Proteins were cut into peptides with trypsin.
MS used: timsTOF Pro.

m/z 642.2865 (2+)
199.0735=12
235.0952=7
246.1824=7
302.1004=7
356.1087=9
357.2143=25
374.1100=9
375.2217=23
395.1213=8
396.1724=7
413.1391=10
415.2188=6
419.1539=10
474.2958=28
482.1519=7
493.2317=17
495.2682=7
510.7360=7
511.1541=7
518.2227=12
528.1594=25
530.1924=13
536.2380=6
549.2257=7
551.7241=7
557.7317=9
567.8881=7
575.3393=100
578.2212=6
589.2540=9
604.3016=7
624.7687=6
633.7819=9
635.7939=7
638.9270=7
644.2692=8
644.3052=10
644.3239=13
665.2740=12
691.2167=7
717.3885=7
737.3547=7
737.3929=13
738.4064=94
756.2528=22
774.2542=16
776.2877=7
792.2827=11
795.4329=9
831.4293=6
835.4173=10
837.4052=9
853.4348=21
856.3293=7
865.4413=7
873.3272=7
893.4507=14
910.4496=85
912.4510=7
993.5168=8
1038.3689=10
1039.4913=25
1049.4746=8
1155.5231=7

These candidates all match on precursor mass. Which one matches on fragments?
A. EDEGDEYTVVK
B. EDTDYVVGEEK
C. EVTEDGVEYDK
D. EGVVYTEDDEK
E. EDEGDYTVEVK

Choose E, EDEGDYTVEVK. Totals of matched b and y ions: 5 for A, 1 for B, 0 for C, 0 for D and 8 for E.

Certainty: high, 99%
Fragment annotation: 246.18: y2, 375.22: y3, 474.30: y4, 575.34: y5, 738.41: y6, 853.43: y7, 910.45: y8, 1039.49: y9, 357.21: y3-H2O, 835.42: y7-H2O, 356.11: b3-H2O, 528.16: b5-H2O, 691.22: b6-H2O, 792.28: b7-H2O, 633.78: parent-NH3^2+, 302.10: int. DEG, 493.23: int. YTVE